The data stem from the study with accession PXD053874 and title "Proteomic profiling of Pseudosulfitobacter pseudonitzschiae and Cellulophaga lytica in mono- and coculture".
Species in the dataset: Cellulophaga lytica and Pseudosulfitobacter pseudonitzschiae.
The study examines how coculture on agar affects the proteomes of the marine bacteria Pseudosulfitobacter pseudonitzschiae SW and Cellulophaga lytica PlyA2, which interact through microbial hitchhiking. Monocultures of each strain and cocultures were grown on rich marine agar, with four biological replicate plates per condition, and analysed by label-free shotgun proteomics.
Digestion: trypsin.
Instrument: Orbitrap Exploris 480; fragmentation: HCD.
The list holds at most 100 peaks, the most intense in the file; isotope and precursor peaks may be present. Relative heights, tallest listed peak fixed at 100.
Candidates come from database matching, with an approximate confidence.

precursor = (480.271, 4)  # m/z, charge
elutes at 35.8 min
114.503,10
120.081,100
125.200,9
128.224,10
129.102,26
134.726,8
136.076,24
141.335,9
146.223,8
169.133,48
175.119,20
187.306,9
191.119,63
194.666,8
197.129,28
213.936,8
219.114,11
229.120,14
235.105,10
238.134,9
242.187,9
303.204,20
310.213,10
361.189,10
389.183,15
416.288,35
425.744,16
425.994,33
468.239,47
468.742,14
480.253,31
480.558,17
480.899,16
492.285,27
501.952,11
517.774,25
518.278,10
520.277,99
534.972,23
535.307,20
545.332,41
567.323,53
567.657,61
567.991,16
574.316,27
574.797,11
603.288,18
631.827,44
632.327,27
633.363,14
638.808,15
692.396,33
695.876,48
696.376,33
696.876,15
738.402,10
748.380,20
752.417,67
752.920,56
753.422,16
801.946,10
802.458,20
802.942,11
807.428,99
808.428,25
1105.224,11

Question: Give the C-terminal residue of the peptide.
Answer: Arginine [R].

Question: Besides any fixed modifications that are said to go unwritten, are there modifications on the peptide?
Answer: Modifications to report: none.

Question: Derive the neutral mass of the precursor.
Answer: The expression (m/z − 1.00728) × 4 evaluates to 1917.055 Da.

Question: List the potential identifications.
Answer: AFPVLKDLVVDRGAFDR
Assignment confidence: 0.99

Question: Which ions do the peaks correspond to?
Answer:
  175.119 y1
  361.189 y6(2+)
  468.239 y8(2+)
  517.774 y9(2+)
  574.316 y10(2+)
  631.827 y11(2+)
  695.876 y12(2+)
  752.417 y13(2+)
  501.952 y13(3+)
  801.946 y14(2+)
  534.972 y14(3+)
  567.323 y15(3+)
  425.744 y15(4+)
  219.114 b2
  191.119 a2
  310.213 internal PVL
  120.081 Imm-F
  468.742 y8(2+) M+1
  518.278 y9(2+) M+1
  535.307 y14(3+) M+1
  567.657 y15(3+) M+1
  567.991 y15(3+) M+2
  632.327 y11(2+) M+1
  696.376 y12(2+) M+1
  696.876 y12(2+) M+2
  752.920 y13(2+) M+1
  753.422 y13(2+) M+2
Probably co-isolated: KYDIIDFELGVK (3+), giving y3 303.204, y4 416.288, b4 520.277, y5 545.332, b5 633.363, y6 692.396, y7 807.428